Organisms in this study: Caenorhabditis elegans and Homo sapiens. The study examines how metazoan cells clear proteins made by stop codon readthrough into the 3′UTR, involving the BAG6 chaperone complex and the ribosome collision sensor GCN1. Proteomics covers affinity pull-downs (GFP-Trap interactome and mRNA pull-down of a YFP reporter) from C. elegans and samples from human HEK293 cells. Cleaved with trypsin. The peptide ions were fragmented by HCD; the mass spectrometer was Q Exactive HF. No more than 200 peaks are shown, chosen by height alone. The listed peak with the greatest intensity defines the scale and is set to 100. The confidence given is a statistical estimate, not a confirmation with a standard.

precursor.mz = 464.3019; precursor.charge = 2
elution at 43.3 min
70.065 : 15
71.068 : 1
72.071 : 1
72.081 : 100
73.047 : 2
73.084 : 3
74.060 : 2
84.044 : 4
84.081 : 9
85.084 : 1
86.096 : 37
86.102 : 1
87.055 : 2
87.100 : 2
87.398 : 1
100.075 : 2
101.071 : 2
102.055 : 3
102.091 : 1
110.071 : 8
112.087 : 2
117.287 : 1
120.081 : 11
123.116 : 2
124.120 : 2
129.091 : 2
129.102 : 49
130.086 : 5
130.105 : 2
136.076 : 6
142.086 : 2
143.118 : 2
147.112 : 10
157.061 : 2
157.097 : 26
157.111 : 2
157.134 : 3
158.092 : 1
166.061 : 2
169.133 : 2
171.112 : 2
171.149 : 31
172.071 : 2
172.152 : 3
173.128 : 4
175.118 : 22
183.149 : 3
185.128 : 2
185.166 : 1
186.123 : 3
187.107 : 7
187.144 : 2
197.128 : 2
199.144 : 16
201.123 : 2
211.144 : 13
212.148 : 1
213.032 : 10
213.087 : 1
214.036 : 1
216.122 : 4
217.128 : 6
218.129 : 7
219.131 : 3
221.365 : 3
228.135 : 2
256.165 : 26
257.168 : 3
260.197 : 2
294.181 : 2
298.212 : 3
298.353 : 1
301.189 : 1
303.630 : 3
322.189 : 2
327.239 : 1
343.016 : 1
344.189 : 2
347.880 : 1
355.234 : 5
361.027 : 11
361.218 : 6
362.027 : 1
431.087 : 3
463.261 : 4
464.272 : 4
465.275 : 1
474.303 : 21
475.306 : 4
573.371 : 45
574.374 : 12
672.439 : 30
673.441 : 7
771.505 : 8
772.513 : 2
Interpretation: GVVVVIK[Carboxymethyl]R (confidence 75%)
Ion assignments: 72.081 (imm V), 73.084 (imm V+i), 86.096 (imm L/I), 87.100 (imm L/I+i), 112.087 (imm R-NH3), 129.102 (a2), 130.105 (a2+i), 157.097 (b2), 158.092 (y1-NH3), 171.149 (internal-VV-CO), 172.152 (internal-VV-CO+i), 175.118 (y1), 199.144 (internal-VV), 256.165 (b3), 257.168 (b3+i), 298.212 (internal-VVV), 327.239 (a4), 344.189 (y2-NH3), 355.234 (b4), 361.218 (y2), 474.303 (y3), 475.306 (y3+i), 573.371 (y4), 574.374 (y4+i), 672.439 (y5), 673.441 (y5+i), 771.505 (y6), 772.513 (y6+i)